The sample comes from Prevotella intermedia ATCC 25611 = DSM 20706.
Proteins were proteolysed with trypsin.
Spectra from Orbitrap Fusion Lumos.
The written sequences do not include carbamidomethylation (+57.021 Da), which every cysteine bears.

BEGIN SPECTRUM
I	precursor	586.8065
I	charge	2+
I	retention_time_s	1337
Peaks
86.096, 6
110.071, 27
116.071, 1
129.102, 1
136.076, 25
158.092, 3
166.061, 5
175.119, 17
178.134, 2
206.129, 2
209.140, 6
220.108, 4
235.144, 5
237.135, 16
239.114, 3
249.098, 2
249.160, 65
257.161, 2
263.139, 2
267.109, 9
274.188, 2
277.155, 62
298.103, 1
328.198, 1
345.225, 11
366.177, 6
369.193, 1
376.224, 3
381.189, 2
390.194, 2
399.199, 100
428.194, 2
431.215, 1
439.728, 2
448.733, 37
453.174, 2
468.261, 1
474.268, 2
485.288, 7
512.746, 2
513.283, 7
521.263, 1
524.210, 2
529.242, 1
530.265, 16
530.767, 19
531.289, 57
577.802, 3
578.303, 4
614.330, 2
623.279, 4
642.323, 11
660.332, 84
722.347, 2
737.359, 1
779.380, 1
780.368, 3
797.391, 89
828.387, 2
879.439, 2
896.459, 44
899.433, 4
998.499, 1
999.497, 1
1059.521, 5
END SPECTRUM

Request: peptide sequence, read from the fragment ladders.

Charge 2+ and m/z 586.8065 put the neutral mass of the precursor at 1171.598 Da.

y series, read from the C-terminus, starting from water plus a proton (19.018):
y1 175.119: +156.101 = R
y2 274.188: +99.069 = V
y3 345.225: +71.037 = A
y4 474.268: +129.043 = E
y5 531.289: +57.021 = G
y6 660.332: +129.043 = E
y7 797.391: +137.059 = H
y8 896.459: +99.068 = V
y9 1059.521: +163.062 = Y
Remaining mass between the last y ion and MH+: 113.08 = L/I

b series read N-terminus first; origin at a proton (1.007):
b2 277.155: +276.148 = a mass that would fit L/I + Y
b3 376.224: +99.069 = V
b4 513.283: +137.059 = H
b5 642.323: +129.040 = E
b? 828.387: +186.064 = a mass that would fit W, or A + D, or E + G
b? 899.433: +71.046 = A
b? 998.499: +99.066 = V
Remaining mass between the last b ion and MH+ - H2O: 156.10 = R

Assigned peptide LYVHEGEAVR, theoretical mass 1171.599 Da. The steps do not tell L from I, so the letters chosen there are not shown by the ladders.

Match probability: 99%
Peaks accounted for: 86.096: imm(L/I), 110.071: imm(H), 136.076: imm(Y), 158.092: y1-NH3+, 175.119: y1+, 209.140: internal VH-CO, 235.144: internal YV-CO, 237.135: internal VH, 239.114: internal HE-CO, 249.098: internal HE-H2O, 249.160: a2+, 257.161: y2-NH3+, 263.139: internal YV, 267.109: internal HE, 274.188: y2+, 277.155: b2+, 328.198: y3-NH3+, 345.225: y3+, 366.177: internal VHE, 376.224: b3+, 390.194: y7-H2O++, 399.199: y7++, 439.728: y8-H2O++, 448.733: y8++, 453.174: internal HEGE, 474.268: y4+, 485.288: a4+, 513.283: b4+, 521.263: y9-H2O++, 529.242: internal YVHE, 530.265: y9++, 530.767: y9++ isotope, 531.289: y5+, 577.802: prec-H2O++, 578.303: prec-H2O++ isotope, 614.330: a5+, 642.323: b5+, 660.332: y6+, 779.380: y7-H2O+, 780.368: y7-NH3+, 797.391: y7+, 828.387: b7+, 879.439: y8-NH3+, 896.459: y8+, 899.433: b8+, 998.499: b9+, 999.497: b9+ isotope, 1059.521: y9+